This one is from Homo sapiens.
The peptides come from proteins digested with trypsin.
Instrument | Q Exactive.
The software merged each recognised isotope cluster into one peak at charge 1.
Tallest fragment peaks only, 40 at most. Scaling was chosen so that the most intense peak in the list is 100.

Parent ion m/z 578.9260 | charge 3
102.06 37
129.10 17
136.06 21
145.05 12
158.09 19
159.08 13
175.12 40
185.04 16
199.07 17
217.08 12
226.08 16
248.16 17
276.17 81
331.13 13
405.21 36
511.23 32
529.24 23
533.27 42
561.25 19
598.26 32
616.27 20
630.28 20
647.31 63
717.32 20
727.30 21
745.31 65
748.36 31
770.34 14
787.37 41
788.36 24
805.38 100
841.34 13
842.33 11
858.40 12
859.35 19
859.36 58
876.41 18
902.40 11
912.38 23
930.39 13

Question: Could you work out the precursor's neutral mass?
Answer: It is 1733.756 Da, since (m/z − 1.00728) × 3 gives that value.

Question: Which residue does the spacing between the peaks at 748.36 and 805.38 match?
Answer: For a gap of 57.02, the match is glycine (G), with residue mass 57.02.

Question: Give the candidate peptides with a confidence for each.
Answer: EGRGESENAGTNQETR (firm)

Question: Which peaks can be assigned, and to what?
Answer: 175.12 y1 +R | 276.17 y2 +T | 405.21 y3 +E | 533.27 y4 +Q | 647.31 y5 +N | 748.36 y6 +T | 805.38 y7 +G | 876.41 y8 +A | 529.24 b5 | 616.27 b6 +S | 745.31 b7 +E | 859.36 b8 +N | 930.39 b9 +A | 158.09 y1-NH3 | 630.28 y5-NH3 | 787.37 y7-H2O | 788.36 y7-NH3 | 858.40 y8-H2O | 511.23 b5-H2O | 598.26 b6-H2O | 727.30 b7-H2O | 841.34 b8-H2O | 842.33 b8-NH3 | 912.38 b9-H2O | 102.06 a1 | 159.08 a2 | 717.32 a7 | 902.40 a9 | 199.07 int. ES-H2O | 217.08 int. ES | 331.13 int. SEN